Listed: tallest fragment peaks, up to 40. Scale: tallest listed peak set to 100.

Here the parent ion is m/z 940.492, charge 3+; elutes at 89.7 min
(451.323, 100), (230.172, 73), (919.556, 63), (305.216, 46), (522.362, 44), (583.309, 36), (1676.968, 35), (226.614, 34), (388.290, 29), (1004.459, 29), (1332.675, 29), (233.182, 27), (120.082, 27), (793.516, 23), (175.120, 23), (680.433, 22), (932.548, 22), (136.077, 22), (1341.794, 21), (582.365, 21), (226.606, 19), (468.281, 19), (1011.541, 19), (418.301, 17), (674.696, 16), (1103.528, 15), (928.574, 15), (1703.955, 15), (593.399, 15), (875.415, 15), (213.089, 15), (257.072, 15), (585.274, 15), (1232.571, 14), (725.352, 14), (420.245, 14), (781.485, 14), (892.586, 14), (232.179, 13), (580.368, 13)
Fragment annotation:
- 451.323: y1 +K(+304.21)
- 582.365: y2 +M
- 468.281: b1 +(+304.21)-Y
- 583.309: b2 +D
- 875.415: b4 +YE
- 1004.459: b5 +E
- 1103.528: b6 +V
- 1232.571: b7 +E
- 136.077: immonium Y
- 305.216: tag ion
First choice: (+304.21)-YDYEEVEAEGANK(+304.21)MMK(+304.21)
Estimated confidence: 99%
Alternative assignments: none
PTMs: a TMTpro tag on the N-terminus, a TMTpro tag on K13 and a TMTpro tag on K16; Elemental formula: C105[13C]21H198N22[15N]6O39S2; Calculated monoisotopic mass: 2818.4339 Da; Intensity explained: 31%; Backbone bonds with an ion: 8 of 15; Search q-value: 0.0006; Protein's organism: Mus musculus; Residues the ladder does not order: Y3-E4, A8-M14
Apparently also in the isolation window: (+304.21)-DSAM(+15.99)IDDTVVIPSHQVSALAK(+304.21) (3+), giving y2 522.362, b4 725.352, y5 793.516, y6 892.586, y10 1341.794

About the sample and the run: Sample from Mus musculus. Sample details: run type: fraction series; material: neocortex; fraction: basic pH fraction 64. enzyme=trypsin. Data were collected with HCD fragmentation on Orbitrap Exploris 480.